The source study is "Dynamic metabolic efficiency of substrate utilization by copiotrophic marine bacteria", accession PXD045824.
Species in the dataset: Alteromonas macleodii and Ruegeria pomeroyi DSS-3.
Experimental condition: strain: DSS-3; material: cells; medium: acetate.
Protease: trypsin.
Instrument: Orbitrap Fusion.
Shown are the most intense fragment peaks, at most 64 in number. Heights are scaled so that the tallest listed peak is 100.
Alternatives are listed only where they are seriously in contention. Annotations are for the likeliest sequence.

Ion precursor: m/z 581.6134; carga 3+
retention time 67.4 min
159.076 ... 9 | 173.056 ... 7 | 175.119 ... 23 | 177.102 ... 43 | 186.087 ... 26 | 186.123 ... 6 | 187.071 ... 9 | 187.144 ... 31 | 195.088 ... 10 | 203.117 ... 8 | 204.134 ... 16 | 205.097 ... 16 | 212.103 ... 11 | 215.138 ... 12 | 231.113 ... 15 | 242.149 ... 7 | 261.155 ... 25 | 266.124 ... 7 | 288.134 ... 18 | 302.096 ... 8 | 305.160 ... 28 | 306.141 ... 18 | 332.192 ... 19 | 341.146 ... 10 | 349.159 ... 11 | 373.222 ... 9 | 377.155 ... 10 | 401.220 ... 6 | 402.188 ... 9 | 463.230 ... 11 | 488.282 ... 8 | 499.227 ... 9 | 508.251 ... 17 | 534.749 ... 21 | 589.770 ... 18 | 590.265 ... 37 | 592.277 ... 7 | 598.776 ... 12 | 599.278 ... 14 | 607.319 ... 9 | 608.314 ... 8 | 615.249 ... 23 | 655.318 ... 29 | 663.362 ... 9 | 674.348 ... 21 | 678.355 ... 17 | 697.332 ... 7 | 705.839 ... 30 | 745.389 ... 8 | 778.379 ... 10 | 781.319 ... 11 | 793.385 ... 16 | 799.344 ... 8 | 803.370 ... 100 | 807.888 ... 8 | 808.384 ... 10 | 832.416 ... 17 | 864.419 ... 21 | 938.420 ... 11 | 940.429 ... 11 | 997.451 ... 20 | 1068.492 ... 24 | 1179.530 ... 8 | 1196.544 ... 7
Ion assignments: 204.13 y2+ | 261.16 y3+ | 332.19 y4+ | 463.23 y5+ | 592.28 y6+ | 803.37 y8+ | 402.19 y8++ | 940.43 y9+ | 997.45 y10+ | 499.23 y10++ | 1068.49 y11+ | 534.75 y11++ | 1196.54 y12+ | 598.78 y12++ | 655.32 y13++ | 705.84 y14++ | 807.89 y16++ | 186.09 b3+ | 186.12 y2-H2O+ | 1179.53 y12-NH3+ | 589.77 y12-H2O++ | 590.27 y12-NH3++ | 177.10 GF-CO internal | 187.14 TL-CO internal | 195.09 GH internal | 205.10 GF internal | 212.10 PN internal | 215.14 TL internal | 242.15 LQ internal | 266.12 AGH internal | 341.15 PNE internal | 349.16 HPN internal | 599.28 y12++ 13C | 808.38 y16++ 13C
Leading candidate: GAGFTLQAGHPNEMAGGK [confident]
Formula: C74H115N23O24S
Calculated mass: 1741.8206 Da
Mass error: -1.3 ppm
Matched intensity: 62%
Cleavages seen: 14 of 17
Protein match: Gamma-glutamyltranspeptidase, putative (SPO3411, Q5LN01)
Location: 388-405
Taxon: Ruegeria pomeroyi
Observed mass: 1741.818 Da